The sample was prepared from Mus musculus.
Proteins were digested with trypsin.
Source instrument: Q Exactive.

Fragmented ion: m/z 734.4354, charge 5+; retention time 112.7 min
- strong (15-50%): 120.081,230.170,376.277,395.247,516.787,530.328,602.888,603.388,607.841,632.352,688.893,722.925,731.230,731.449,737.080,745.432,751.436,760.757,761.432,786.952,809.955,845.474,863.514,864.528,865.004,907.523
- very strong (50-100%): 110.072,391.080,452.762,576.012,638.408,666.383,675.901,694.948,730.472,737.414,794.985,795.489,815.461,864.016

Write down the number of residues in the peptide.
Residues: 27.

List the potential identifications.
(+229.16)-SK(+229.16)DDQVTVIGAGVTLHEALAAAESLK(+229.16)K(+229.16)
Confidence in the match: 0.99

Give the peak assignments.
638.408 -> y8++, 730.472 -> y10++, 795.489 -> y11++ 13C, 815.461 -> b12++, 794.985 -> y11++, 110.072 -> H immonium, 576.012 -> y12+++, 452.762 -> b4++, 694.948 -> y9++, 666.383 -> b8++, 864.016 -> y12++ 13C, 751.436 -> b10++, 786.952 -> b11++, 230.170 -> whole tag, 603.388 -> y7++ 13C, 865.004 -> b13++, 863.514 -> y12++, 760.757 -> b18+++, 602.888 -> y7++, 722.925 -> b9++, 376.277 -> y1, 516.787 -> b5++, 395.247 -> b3++, 737.080 -> b17+++, 607.841 -> b7-H2O++, 530.328 -> y11+++

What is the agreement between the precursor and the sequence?
Theoretical m/z 734.4339; mass error +2.0 ppm.